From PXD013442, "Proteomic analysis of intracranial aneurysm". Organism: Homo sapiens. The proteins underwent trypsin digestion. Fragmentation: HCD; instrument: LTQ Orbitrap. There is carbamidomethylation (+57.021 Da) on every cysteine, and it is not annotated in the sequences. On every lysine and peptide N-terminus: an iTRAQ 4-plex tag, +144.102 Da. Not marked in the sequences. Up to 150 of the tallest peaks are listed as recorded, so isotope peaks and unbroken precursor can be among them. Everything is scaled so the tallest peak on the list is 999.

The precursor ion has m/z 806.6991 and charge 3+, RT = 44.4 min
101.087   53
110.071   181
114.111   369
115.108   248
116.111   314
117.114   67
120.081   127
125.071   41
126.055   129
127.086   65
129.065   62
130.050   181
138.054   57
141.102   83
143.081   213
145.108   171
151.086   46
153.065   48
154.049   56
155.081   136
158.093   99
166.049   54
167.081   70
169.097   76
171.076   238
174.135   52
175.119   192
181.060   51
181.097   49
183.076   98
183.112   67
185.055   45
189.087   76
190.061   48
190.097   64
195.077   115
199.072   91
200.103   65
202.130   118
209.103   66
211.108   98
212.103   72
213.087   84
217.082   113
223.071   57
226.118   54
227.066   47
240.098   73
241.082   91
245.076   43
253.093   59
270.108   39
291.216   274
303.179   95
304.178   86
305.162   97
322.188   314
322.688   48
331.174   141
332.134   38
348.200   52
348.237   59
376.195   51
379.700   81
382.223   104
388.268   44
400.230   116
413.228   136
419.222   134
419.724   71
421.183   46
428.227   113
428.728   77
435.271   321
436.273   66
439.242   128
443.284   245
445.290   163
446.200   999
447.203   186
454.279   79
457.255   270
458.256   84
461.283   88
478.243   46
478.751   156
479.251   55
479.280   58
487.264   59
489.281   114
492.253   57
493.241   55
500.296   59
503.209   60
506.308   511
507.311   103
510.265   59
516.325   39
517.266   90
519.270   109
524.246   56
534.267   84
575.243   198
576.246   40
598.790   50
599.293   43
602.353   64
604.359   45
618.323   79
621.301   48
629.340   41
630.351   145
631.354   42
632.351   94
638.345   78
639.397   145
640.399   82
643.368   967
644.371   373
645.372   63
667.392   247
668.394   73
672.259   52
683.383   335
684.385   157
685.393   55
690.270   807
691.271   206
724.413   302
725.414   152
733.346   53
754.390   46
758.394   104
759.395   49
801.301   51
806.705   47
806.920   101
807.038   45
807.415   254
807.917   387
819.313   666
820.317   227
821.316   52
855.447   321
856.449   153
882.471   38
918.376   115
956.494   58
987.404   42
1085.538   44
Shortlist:
  GEDEDEVSEAQETPDHAIFR - 0.99
Mass error: +0.6 ppm | Intensity explained: 57% | Backbone bonds with an ion: 16 of 19 | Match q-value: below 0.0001 | Protein: Adipocyte enhancer-binding protein 1 (AEBP1, Q8IUX7) | Species: Homo sapiens | Neutral mass: 2417.075 Da
Ions assigned:
m/z 175.119: y1
m/z 322.188: y2
m/z 435.271: y3
m/z 506.308: y4
m/z 643.368: y5
m/z 758.394: y6
m/z 379.700: y6^2+
m/z 855.447: y7
m/z 428.227: y7^2+
m/z 956.494: y8
m/z 478.751: y8^2+
m/z 1085.538: y9
m/z 202.130: b1
m/z 331.174: b2
m/z 446.200: b3
m/z 575.243: b4
m/z 690.270: b5
m/z 819.313: b6
m/z 918.376: b7
m/z 158.093: y1-NH3
m/z 304.178: y2-H2O
m/z 305.162: y2-NH3
m/z 489.281: y4-NH3
m/z 419.222: y7-H2O^2+
m/z 534.267: y9-H2O^2+
m/z 598.790: y10-NH3^2+
m/z 672.259: b5-H2O
m/z 801.301: b6-H2O
m/z 987.404: b8-H2O
m/z 174.135: a1
m/z 303.179: a2
m/z 189.087: internal SE-CO
m/z 199.072: internal SE-H2O
m/z 200.103: internal AQ
m/z 209.103: internal HA
m/z 213.087: internal PD
m/z 217.082: internal SE
m/z 227.066: internal ED-H2O
m/z 245.076: internal ED
m/z 253.093: internal DH
m/z 421.183: internal PDHA
m/z 110.071: immonium H
m/z 120.081: immonium F
m/z 145.108: intact tag
m/z 114.111: tag reporter
m/z 115.108: tag reporter
m/z 116.111: tag reporter
m/z 117.114: tag reporter
m/z 419.724: y7-H2O^2+ isotope
m/z 428.728: y7^2+ isotope
m/z 436.273: y3 isotope
m/z 447.203: b3 isotope
m/z 479.251: y8^2+ isotope
m/z 507.311: y4 isotope
m/z 576.246: b4 isotope
m/z 599.293: y10-NH3^2+ isotope
m/z 644.371: y5 isotope
m/z 645.372: y5 2nd isotope
m/z 691.271: b5 isotope
m/z 759.395: y6 isotope
m/z 820.317: b6 isotope
m/z 821.316: b6 2nd isotope
m/z 856.449: y7 isotope